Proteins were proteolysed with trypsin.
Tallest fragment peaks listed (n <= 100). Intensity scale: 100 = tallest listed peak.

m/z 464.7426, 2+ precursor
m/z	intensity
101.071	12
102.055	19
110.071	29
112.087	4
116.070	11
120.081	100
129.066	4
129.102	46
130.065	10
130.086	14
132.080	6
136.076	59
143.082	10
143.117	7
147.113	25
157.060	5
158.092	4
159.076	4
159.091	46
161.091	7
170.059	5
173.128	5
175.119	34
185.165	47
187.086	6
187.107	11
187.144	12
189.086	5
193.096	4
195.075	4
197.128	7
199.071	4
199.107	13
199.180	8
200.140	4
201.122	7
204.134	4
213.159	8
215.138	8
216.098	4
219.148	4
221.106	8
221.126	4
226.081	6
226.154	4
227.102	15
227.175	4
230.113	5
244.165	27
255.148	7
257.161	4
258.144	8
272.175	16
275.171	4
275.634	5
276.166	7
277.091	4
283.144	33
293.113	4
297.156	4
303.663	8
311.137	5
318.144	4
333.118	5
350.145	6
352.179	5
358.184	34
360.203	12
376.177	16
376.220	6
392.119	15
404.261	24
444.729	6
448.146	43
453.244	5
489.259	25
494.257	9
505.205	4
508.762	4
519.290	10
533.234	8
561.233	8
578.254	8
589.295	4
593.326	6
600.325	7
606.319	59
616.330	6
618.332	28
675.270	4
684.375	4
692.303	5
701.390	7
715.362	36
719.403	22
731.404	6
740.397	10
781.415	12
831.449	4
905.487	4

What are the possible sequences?
STFVSYPK
Chance of being right: 85%
Other possibilities: FYELTQK - 5%
The fragments do not clearly separate these candidates.

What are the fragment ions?
- 120.081: Imm-F
- 129.102: y1-H2O
- 130.086: y1-NH3
- 136.076: Imm-Y
- 147.113: y1
- 161.091: a2
- 189.086: b2
- 226.154: y2-H2O
- 244.165: y2
- 318.144: b3-H2O
- 494.257: y4
- 593.326: y5
- 740.397: y6

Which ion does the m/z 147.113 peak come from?
Ion: y1. m/z: 147.113. Corresponds to the last residue (K), charge 1+.

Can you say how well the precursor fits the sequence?
The expected m/z is 464.7424, making the error +0.5 ppm.

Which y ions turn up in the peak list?
y1, y2, y4, y5 and y6.